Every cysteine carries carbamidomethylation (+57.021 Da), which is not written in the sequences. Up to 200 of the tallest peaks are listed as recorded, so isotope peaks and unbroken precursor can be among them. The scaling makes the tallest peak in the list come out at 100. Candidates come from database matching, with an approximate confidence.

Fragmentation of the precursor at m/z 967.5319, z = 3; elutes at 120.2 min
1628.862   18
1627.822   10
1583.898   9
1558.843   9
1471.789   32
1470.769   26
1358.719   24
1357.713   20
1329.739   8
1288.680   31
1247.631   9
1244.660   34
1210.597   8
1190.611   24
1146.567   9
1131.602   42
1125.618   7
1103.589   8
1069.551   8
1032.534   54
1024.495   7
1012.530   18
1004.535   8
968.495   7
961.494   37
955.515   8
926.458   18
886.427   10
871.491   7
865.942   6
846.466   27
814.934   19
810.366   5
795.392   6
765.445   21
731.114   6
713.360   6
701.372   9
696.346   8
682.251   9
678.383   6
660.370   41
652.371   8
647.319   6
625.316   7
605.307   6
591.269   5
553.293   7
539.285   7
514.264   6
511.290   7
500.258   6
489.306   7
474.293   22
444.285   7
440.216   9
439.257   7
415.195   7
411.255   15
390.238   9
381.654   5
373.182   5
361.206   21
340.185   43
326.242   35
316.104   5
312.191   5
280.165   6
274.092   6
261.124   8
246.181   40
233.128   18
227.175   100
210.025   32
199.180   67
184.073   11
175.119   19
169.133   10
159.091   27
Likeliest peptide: LLVYYILHGEKTPELVADSVWIDVK
Certainty: secure, 99%
Chemical formula: C138H214N30O38; Monoisotopic mass: 2899.5735 Da; Precursor mass error: +0.1 ppm; Share of listed intensity explained: 53%; Backbone bonds with an ion: 15 of 24; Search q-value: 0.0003; Taxon: Salmo salar
Labelled peaks: y2+ = 246.181; y3+ = 361.206; y4+ = 474.293; y5+ = 660.370; y7+ = 846.466; y8+ = 961.494; y9+ = 1032.534; y10+ = 1131.602; y13+ = 1470.769; b2+ = 227.175; b3+ = 326.242; b4+ = 489.306; b5+ = 652.371; b6+ = 765.445; b11+ = 1329.739; a2+ = 199.180; internal PEL = 340.185; internal YIL = 390.238; internal WID = 415.195; internal PELV = 439.257; internal YYI = 440.216; internal VWID = 514.264; internal LVYY = 539.285; internal PELVAD = 625.316; Imm-W = 159.091

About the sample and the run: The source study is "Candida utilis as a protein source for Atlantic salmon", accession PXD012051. This sample is of Salmo salar origin. Recorded for this sample: material: blood plasma. enzyme=trypsin. The spectra were recorded on Q Exactive.